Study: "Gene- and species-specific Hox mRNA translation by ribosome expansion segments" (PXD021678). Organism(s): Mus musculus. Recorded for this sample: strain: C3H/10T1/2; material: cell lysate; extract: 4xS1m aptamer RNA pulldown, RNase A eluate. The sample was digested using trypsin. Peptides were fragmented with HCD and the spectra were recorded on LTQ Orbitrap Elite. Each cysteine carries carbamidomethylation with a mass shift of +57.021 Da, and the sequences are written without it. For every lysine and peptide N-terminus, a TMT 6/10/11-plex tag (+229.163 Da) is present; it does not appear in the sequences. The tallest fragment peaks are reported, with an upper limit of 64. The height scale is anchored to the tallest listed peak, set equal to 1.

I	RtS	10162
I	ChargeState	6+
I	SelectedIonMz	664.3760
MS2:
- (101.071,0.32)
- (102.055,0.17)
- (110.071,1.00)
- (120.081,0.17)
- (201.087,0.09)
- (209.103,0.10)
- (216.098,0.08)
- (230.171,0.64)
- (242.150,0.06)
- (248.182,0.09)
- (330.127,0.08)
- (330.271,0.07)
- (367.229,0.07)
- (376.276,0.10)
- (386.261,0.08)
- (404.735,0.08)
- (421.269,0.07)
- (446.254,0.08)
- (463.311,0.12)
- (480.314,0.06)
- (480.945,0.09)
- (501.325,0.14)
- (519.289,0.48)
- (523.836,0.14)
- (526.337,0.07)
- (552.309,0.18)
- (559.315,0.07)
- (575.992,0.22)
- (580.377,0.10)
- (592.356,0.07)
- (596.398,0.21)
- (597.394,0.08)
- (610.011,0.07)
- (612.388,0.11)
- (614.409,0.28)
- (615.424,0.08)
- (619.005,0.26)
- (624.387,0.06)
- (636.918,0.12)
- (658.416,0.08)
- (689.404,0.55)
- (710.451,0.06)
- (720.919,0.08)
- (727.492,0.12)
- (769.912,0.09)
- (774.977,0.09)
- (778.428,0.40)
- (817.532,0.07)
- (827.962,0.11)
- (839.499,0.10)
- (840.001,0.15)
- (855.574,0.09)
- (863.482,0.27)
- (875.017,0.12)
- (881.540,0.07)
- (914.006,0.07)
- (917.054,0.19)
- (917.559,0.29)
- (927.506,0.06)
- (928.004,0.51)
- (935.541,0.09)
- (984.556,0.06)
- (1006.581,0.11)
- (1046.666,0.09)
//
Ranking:
- DRKPLQEDDVAEIQHAEEFLIKPESK, probability 99%
Precursor error: +2.3 ppm; Intensity explained: 70%; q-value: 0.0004; Residues whose order the peaks leave open: D1-D8, Q14-H15
Assigned peaks:
ion	m/z
immonium Q	101.07
immonium E	102.06
immonium H	110.07
immonium F	120.08
int(AE)	201.09
int(HA)	209.10
intact tag	230.17
b2-18(2+)	242.15
y1	376.28
b3-17(2+)	421.27
y2	463.31
b8(3+)	480.95
b9(3+)	519.29
y5(2+)	523.84
b5-17(2+)	526.34
b10(3+)	552.31
b11(3+)	575.99
y6(2+)	580.38
y3	592.36
b12(3+)	619.01
y7(2+)	636.92
y4	689.40
y8(2+)	710.45
b8(2+)	720.92
b9-17(2+)	769.91
y9(2+)	774.98
b9(2+)	778.43
b10(2+)	827.96
y10(2+)	839.50
y10(2+) 13C	840.00
b11(2+)	863.48
y11(2+)	875.02
b12(2+)	928.00
b13(2+)	984.56
y5	1046.67